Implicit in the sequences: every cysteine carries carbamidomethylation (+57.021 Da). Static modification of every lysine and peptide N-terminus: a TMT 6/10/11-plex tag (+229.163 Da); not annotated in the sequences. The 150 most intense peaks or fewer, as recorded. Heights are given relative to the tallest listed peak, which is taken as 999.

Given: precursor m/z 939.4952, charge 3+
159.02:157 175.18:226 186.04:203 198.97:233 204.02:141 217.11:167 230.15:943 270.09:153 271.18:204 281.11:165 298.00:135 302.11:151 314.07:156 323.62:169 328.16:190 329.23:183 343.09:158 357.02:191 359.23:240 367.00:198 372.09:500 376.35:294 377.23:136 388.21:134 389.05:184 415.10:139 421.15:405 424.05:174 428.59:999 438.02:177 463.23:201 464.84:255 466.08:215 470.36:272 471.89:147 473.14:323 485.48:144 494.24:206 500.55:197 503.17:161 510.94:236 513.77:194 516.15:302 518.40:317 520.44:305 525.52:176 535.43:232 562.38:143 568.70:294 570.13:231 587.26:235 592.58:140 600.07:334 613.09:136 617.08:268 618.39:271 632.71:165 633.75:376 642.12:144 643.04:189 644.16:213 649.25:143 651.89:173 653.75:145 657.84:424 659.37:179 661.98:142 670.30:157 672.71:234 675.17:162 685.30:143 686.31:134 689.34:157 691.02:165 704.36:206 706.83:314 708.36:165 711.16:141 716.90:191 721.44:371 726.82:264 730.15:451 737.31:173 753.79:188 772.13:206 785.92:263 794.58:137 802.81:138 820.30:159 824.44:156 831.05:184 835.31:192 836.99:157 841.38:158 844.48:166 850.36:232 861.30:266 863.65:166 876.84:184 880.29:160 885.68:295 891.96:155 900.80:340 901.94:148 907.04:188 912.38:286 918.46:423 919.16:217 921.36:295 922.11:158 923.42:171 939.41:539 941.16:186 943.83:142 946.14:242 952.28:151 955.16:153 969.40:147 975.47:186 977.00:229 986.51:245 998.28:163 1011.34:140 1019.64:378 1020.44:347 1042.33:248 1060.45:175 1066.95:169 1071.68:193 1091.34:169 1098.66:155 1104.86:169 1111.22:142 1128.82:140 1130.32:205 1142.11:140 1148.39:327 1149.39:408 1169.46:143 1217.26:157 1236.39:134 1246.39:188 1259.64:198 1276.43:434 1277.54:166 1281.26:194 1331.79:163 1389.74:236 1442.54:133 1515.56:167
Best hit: KSS(+79.97)LLSEEQQETSTLVETIR [0.75] / KS(+79.97)SLLSEEQQETSTLVETIR [0.15] / KSSLLS(+79.97)EEQQETSTLVETIR [0.10]
The doubt is over which residue is modified.
Protein: DENN domain-containing protein 4C (DENND4C, Q5VZ89)
Residues: 1797-1816
Species: Homo sapiens
Marked peaks (best match): y_1 (175.18) | b_3-H3PO4^2 or y_3-NH3 (372.09) | y_3 (389.05) | b_3^2 (421.15) | b_4-H3PO4^2 (428.59) | y_4 (518.40) | b_1 (587.26) | y_5 (617.08) | b_8-H3PO4^2 (657.84) | b_8^2 (706.83) | y_6 (730.15) | b_10-H3PO4^2 (785.92) | b_3 (841.38) | b_11-H3PO4^2 (850.36) | b_12-H3PO4^2 (900.80) | parent-H3PO4^3 (907.04) | y_8 (918.46) | y_9 (1019.64) | y_10 (1148.39) | y_11 (1276.43) | y_11 isotope (1277.54)

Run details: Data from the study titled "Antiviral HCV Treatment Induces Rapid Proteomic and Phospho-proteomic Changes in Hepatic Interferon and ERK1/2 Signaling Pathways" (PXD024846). Species sampled: Homo sapiens. Recorded for this sample: material: liver biopsy; clinical group: chronic hepatitis C virus infection; treatment: before and after direct-acting antiviral therapy mixed in TMT plex. Acquisition was done on Orbitrap Fusion. Fragment tolerance: 0.5 m/z.